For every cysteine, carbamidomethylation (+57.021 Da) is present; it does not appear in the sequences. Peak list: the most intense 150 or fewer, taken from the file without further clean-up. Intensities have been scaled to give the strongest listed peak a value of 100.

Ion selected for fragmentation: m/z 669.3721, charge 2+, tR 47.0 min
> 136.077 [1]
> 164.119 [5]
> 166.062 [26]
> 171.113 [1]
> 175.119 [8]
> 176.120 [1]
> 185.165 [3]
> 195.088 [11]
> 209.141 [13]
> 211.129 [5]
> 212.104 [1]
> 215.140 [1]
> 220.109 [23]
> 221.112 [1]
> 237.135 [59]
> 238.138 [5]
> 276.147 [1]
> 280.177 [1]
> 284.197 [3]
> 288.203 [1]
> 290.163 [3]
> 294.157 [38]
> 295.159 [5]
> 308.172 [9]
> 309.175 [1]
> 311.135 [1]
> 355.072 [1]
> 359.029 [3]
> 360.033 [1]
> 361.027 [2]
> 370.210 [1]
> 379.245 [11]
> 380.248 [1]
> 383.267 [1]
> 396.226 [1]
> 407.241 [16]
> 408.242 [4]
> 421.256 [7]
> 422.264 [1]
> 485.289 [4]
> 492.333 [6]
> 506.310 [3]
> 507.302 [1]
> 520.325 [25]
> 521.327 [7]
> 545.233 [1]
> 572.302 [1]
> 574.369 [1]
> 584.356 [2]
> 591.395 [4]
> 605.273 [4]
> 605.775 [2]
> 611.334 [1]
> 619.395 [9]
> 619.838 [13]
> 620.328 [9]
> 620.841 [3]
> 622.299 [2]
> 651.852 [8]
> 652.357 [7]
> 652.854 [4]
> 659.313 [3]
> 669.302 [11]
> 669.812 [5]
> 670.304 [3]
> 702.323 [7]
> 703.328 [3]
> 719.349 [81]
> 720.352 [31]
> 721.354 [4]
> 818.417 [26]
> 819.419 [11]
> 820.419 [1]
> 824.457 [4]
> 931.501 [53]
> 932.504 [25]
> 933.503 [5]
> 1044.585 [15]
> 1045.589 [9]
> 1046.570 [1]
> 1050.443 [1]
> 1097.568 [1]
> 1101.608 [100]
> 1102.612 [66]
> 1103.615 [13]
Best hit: VHGILVPGGFGER
P(correct): 99%
PTMs: none | Theoretical neutral mass: 1336.7252 Da | Precursor mass error: +3.3 ppm | Intensity explained: 82% | Backbone bonds with an ion: 8 of 12 | Protein: CTP synthase (pyrG, Q57D05) | Location: 345-357 | Species: Brucella abortus | Precursor neutral mass: 1336.730 Da | Stretches of unproven order: G8-E12
Fragment ions: internal GI 171.113 | y1 175.119 | internal HG 195.088 | a2 209.141 | internal PGG 212.104 | b2 237.135 | b2 M+1 238.138 | b3-H2O 276.147 | internal GIL 284.197 | b3 294.157 | b3 M+1 295.159 | internal HGI 308.172 | internal HGI M+1 309.175 | a4 379.245 | a4 M+1 380.248 | internal GILV 383.267 | b4 407.241 | b4 M+1 408.242 | internal HGIL 421.256 | a5 492.333 | b5 520.325 | b5 M+1 521.327 | internal PGGFGE 545.233 | a6 591.395 | y6-NH3 605.273 | b6 619.395 | y12 2+ 619.838 | y6 622.299 | y7-NH3 702.323 | y7-NH3 M+1 703.328 | y7 719.349 | y7 M+1 720.352 | y7 M+2 721.354 | y8 818.417 | y8 M+1 819.419 | y8 M+2 820.419 | y9 931.501 | y9 M+1 932.504 | y9 M+2 933.503 | y10 1044.585 | y10 M+1 1045.589 | y11 1101.608 | y11 M+1 1102.612 | y11 M+2 1103.615

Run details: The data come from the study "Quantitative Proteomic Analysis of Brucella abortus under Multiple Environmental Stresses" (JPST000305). The sample material stems from Brucella abortus. Recorded for this sample: strain: 104-M; material: cells. For digestion, trypsin was used. MS/MS acquired on Q Exactive.